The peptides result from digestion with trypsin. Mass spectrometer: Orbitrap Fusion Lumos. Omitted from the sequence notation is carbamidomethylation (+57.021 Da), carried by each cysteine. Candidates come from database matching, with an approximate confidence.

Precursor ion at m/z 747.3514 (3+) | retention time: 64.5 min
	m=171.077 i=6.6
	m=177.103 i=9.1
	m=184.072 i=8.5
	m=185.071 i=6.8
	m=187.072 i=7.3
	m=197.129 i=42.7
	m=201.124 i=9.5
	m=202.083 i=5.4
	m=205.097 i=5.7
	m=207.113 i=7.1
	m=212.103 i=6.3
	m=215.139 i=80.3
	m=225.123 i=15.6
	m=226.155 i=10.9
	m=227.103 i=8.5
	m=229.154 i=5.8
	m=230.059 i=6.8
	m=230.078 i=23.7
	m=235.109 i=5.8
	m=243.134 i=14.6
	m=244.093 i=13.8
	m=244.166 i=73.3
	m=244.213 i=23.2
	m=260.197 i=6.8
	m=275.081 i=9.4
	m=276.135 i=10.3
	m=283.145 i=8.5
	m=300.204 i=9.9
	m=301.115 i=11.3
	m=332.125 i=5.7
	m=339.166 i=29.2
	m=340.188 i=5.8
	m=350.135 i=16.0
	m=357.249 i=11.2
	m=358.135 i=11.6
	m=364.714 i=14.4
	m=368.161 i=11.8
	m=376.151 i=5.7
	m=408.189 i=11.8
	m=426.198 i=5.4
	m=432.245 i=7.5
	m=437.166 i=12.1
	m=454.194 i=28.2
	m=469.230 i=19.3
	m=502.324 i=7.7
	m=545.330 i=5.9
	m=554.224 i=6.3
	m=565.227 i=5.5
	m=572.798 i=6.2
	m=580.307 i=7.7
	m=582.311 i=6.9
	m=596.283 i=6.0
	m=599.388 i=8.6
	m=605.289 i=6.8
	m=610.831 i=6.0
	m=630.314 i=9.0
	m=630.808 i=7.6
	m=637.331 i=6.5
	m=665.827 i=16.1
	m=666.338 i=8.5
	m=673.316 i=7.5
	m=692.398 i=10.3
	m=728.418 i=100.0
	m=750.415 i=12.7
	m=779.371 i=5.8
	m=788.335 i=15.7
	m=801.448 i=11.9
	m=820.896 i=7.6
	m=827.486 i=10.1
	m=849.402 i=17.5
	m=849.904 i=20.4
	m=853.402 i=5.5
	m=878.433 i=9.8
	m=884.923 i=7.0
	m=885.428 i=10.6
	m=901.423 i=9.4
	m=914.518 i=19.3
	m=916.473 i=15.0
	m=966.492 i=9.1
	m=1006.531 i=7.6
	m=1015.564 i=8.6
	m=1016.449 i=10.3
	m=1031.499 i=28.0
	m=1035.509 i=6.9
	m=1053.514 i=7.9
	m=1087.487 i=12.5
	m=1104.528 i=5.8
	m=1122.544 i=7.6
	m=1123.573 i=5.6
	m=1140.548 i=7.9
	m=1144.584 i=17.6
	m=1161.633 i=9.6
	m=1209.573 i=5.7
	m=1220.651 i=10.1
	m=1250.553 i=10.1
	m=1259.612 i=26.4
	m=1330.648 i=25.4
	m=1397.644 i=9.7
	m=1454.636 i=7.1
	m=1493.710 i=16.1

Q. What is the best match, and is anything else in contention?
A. ELNDAGFYADLDDSDNKLPK, probability 0.99

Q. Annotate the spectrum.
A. 215.139 = a2 | 225.123 = b2-H2O | 226.155 = y2-H2O | 243.134 = b2 | 244.093 = int. DAG | 244.166 = y2 | 276.135 = int. AGF | 301.115 = int. NDA | 339.166 = b3-H2O | 350.135 = int. YAD | 357.249 = y3 | 358.135 = int. NDAG | 368.161 = int. GFY | 454.194 = b4-H2O | 572.798 = y10 2+ | 599.388 = y5 | 630.314 = y11 2+ | 665.827 = y12 2+ | 801.448 = y7 | 820.896 = y14 2+ | 849.402 = y15 2+ | 849.904 = y15 2+ isotope | 884.923 = y16 2+ | 885.428 = y16 2+ isotope | 916.473 = y8 | 1031.499 = y9 | 1144.584 = y10 | 1259.612 = y11 | 1330.648 = y12 | 1493.710 = y13
Probably mixed in: LSEIHGITDSSSTSVPELELK, charge 3, m/z 748.05; its peaks: 201.124 = b2 | 260.197 = y2 | 502.324 = y4 | 580.307 = b5 | 637.331 = b6 | 728.418 = y6 | 750.415 = b7 | 827.486 = y7 | 914.518 = y8 | 966.492 = b9 | 1015.564 = y9 | 1053.514 = b10 | 1140.548 = b11